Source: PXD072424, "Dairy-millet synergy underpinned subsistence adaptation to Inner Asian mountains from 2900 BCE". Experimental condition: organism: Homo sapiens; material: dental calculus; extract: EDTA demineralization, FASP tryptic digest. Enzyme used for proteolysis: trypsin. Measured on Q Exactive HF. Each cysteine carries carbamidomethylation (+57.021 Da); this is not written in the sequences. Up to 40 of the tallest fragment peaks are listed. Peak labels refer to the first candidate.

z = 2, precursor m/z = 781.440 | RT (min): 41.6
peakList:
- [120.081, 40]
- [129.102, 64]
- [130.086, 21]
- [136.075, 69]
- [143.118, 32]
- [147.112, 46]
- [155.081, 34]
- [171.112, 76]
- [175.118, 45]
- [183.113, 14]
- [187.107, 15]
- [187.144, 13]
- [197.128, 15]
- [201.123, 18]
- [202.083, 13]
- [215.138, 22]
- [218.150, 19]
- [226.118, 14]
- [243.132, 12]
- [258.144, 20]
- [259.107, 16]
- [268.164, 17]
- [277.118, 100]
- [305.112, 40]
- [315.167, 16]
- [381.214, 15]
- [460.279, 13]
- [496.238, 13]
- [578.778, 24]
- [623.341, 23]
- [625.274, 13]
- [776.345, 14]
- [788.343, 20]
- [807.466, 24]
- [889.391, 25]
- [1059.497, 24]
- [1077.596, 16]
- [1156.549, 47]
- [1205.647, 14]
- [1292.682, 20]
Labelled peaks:
147.112,y1
460.279,y4
623.341,y5
807.466,y7
1077.596,y10
1205.647,y12
1292.682,y13
171.112,b2
129.102,y1-18
130.086,y1-17
258.144,y2-18
143.118,a2
315.167,int(AVSG)
136.075,immonium Y
Best match: VAVSGAGNVAIYAIEK
Match confidence: fairly high
PTMs: none; Elemental formula: C70H116N18O22; Intensity explained: 42%; Measured neutral mass: 1560.865 Da